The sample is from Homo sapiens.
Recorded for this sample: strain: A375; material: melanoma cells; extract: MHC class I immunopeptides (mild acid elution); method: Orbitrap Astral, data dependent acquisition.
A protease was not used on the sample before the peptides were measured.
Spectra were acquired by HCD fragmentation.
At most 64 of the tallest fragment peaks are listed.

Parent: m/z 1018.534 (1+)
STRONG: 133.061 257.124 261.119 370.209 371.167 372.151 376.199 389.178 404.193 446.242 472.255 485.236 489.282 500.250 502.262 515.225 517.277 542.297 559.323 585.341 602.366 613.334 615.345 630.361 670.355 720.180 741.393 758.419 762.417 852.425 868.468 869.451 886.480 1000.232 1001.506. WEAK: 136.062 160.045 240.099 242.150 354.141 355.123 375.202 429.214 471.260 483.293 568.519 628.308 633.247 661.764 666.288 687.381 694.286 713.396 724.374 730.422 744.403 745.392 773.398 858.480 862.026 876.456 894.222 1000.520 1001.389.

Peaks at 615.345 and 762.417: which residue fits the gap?
A difference of 147.072 is observed; it matches phenylalanine (F), residue mass 147.068.

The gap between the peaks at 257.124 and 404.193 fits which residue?
Gap: 147.069 | Match: phenylalanine (F) | Residue mass: 147.068

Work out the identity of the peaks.
y1 +N = 133.061, y2 +Q = 261.119, y3 +Q = 389.178, y4 +L = 502.262, y5 +L = 615.345, y6 +F = 762.417, y7 +N = 876.456, b3 +AAN = 257.124, b4 +F = 404.193, b5 +L = 517.277, b6 +L = 630.361, b7 +Q = 758.419, b8 +Q = 886.480, y3-H2O = 371.167, y4-NH3 = 485.236, y6-NH3 = 745.392, b5-NH3 = 500.250, b6-NH3 = 613.334, b7-NH3 = 741.393, b8-H2O = 868.468, b8-NH3 = 869.451, a4 = 376.199, a5 = 489.282, a6 = 602.366, a7 = 730.422, a8 = 858.480, precursor-H2O = 1000.520, precursor-NH3 = 1001.506, int. LQ = 242.150, int. LQQ = 370.209, int. NFL = 375.202, int. ANFL = 446.242, int. LLQQ = 483.293

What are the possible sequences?
* AANFLLQQN	0.99

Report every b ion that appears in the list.
b3, b4, b5, b6, b7 and b8.

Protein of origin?
UV excision repair protein RAD23 homolog B (RAD23B, P54727), residues 397 to 405.